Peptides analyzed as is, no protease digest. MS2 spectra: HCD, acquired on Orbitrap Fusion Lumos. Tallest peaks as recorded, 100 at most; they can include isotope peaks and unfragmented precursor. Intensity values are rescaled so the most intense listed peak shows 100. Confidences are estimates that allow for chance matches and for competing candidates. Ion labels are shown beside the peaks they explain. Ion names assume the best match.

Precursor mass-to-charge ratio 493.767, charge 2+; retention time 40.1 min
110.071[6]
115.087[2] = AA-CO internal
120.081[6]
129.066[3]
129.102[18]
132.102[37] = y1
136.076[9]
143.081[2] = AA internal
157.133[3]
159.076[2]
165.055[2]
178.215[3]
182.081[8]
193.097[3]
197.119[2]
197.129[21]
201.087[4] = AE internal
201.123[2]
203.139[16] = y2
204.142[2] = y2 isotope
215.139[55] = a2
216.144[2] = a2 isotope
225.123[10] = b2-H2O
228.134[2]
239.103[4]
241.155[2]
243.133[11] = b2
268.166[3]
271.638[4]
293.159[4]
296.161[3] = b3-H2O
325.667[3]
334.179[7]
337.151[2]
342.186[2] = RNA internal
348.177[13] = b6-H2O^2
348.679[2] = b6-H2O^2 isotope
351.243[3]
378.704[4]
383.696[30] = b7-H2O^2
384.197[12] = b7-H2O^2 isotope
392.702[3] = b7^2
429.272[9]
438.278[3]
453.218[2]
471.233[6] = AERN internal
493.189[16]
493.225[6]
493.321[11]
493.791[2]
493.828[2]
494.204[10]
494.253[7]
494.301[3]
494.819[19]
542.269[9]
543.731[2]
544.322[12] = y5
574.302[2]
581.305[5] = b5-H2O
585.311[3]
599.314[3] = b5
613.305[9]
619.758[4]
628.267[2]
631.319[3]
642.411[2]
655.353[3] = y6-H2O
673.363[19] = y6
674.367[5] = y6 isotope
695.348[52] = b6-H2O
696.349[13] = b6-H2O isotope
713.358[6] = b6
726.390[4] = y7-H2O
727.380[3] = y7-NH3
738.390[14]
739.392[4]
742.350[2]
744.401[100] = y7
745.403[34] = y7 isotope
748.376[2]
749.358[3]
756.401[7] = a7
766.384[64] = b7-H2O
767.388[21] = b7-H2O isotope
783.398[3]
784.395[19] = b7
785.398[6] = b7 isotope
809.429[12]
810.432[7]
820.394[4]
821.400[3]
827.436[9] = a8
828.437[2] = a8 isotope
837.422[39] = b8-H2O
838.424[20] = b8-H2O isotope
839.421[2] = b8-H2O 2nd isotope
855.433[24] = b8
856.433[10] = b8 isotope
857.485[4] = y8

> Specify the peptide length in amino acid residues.
It has 9 residues.

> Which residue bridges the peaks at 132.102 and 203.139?
The match is alanine (A): gap 71.037, residue mass 71.037.

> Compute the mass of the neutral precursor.
M = (m/z − 1.00728) × 2 = 985.519 Da.

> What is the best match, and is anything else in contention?
ELAERNAAL
ID confidence: 0.99

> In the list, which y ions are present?
y1, y2, y5, y6, y7 and y8.

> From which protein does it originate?
TSC22 domain family protein 4 (TSC22D4, Q9Y3Q8), residues 350 to 358.

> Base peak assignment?
The peak at m/z 744.401 is assigned to y7, which represents the last 7 residues (AERNAAL), charge 1+.